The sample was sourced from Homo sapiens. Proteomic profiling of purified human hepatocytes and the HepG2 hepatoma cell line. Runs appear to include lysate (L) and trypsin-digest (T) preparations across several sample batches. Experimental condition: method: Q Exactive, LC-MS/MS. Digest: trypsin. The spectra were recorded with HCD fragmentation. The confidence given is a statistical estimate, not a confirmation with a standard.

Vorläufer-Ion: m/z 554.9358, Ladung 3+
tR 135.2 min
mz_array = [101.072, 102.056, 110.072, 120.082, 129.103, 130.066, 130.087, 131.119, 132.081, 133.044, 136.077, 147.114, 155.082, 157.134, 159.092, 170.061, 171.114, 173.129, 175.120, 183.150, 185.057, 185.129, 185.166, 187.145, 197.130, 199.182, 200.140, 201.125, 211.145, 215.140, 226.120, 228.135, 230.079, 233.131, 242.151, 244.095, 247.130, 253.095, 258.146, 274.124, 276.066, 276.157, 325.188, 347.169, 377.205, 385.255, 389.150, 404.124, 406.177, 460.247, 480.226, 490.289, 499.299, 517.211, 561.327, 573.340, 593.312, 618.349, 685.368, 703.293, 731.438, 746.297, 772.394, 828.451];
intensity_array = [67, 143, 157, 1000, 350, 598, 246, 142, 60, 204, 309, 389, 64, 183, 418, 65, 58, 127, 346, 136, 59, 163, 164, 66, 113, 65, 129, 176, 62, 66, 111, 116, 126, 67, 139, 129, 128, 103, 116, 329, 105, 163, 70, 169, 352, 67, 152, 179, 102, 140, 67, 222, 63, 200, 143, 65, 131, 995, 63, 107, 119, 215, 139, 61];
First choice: IC(cam)DQWDNLGALTQ(deam)K - confident
PTMs: carbamidomethylation on C2 and deamidation on Q13; Mass error: +8.2 ppm; Explained intensity: 43%; Source protein: Alpha-actinin-1 (ACTN1, P12814)
Fragment ions:
- 147.11: y_1
- 276.16: y_2
- 377.21: y_3
- 490.29: y_4
- 561.33: y_5
- 618.35: y_6
- 731.44: y_7
- 274.12: b_2
- 389.15: b_3
- 517.21: b_4
- 703.29: b_5
- 129.10: y_1-H2O
- 130.09: y_1-NH3
- 258.15: y_2-H2O
- 828.45: y_8-NH3
- 242.15: internal LGA
- 404.12: internal C(cam)DQ
- 101.07: imm. Q
- 133.04: imm. C(cam)
- 159.09: imm. W